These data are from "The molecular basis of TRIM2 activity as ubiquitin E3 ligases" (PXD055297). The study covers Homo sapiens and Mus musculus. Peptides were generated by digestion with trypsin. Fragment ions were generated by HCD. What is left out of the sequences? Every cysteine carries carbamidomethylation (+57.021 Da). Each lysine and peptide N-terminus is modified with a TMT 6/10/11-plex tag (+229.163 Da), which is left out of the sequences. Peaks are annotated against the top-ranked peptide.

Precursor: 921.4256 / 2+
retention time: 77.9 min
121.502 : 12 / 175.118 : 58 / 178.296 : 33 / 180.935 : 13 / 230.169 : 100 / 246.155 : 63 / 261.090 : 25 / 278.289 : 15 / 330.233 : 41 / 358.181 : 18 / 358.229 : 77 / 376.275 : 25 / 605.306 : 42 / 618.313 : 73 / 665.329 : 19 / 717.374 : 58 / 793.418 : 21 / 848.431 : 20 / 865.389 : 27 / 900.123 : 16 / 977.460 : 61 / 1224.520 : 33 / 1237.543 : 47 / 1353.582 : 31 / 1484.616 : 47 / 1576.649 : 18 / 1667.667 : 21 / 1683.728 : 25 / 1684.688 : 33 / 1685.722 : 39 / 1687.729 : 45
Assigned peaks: 175.12 = y(1) +R, 246.16 = y(2) +A, 605.31 = y(5) +VME, 865.39 = y(7) +ME, 1224.52 = y(10) +VME, 1353.58 = y(11) +E, 1484.62 = y(12) +M, 358.23 = b(1) +Q, 618.31 = b(3) +ME, 717.37 = b(4) +V, 848.43 = b(5) +M, 977.46 = b(6) +E, 1237.54 = b(8) +ME, 330.23 = a(1), 261.09 = internal ME, 230.17 = tag ion
Top candidate: QMEVMEMEVMEAR (99%)
Calculated mass: 1840.8394 Da | Precursor error: -1.5 ppm | Explained intensity: 69% | Bond coverage: 9 of 12 | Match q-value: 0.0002 | Order taken from the database: M7-E8, V9-E11